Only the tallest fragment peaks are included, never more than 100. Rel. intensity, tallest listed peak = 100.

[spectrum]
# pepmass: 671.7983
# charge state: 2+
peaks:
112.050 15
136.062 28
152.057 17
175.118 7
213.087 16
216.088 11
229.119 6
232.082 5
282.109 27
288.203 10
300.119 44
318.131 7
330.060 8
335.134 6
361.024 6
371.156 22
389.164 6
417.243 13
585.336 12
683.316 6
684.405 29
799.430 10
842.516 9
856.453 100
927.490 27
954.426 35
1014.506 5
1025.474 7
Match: [Acetyl]-STSAGDVS[Phospho]VEIR, probability 99%
Modified residues: acetylation on the N-terminus and phosphorylation on S8
Formula: C51H88N15O25P
Monoisotopic mass: 1341.5813 Da
Precursor mass error: +0.5 ppm
Ion assignments: {"856.45": "y8-98", "300.12": "b3-18", "954.43": "y8", "684.41": "y6-98", "927.49": "y9-98", "371.16": "b4-18", "213.09": "b2-18", "417.24": "y3", "585.34": "y5-98", "288.20": "y2", "799.43": "y7-98", "1025.47": "y9", "175.12": "y1", "318.13": "b3", "683.32": "y5", "229.12": "int VE", "389.16": "b4", "1014.51": "y10-98"}

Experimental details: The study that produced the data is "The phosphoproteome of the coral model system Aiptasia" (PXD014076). Derived from Exaiptasia diaphana. Urea lysis, FASP trypsin/Lys-C digestion, high pH reversed-phase fractionation, TiO2 phosphopeptide enrichment, nanoLC on C18 with Q Exactive HF (DDA) or Orbitrap Fusion Lumos (DIA). Conditions of this sample: material: whole anemones; extract: TiO2 phosphopeptide enrichment after high pH fractionation. Digestion: trypsin. These are deconvoluted peaks, so an ion of higher charge, the precursor included, can appear at its 1+ m/z.